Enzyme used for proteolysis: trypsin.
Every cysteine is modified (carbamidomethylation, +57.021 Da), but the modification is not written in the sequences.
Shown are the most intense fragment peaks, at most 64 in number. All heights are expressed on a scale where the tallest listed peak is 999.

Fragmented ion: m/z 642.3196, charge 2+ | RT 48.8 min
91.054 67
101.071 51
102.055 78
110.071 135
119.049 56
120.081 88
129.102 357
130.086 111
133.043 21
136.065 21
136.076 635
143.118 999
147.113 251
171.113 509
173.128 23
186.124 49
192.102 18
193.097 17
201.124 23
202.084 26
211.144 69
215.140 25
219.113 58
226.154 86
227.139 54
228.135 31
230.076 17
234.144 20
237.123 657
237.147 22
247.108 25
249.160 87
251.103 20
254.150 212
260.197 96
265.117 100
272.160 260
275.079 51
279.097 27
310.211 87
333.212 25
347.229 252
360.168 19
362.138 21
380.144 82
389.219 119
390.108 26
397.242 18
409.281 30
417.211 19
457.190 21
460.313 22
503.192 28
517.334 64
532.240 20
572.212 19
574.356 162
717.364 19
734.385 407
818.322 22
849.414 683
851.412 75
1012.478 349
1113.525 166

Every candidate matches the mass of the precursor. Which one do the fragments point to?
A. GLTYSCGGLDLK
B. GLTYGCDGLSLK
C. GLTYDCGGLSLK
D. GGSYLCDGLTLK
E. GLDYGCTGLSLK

C: GLTYDCGGLSLK.

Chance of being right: 99%
Fragment assignments:
147.113,y1
260.197,y2
347.229,y3
460.313,y4
517.334,y5
574.356,y6
734.385,y7
849.414,y8
1012.478,y9
1113.525,y10
171.113,b2
272.160,b3
129.102,y1-H2O
130.086,y1-NH3
717.364,y7-NH3
254.150,b3-H2O
417.211,b4-H2O
532.240,b5-H2O
143.118,a2
173.128,LS-CO internal
201.124,LS internal
215.140,LT internal
228.135,GGL internal
237.123,TY-CO internal
247.108,TY-H2O internal
251.103,YD-CO internal
265.117,TY internal
275.079,CGG internal
279.097,YD internal
380.144,TYD internal
390.108,DCGG internal
133.043,immonium C(cam)
136.076,immonium Y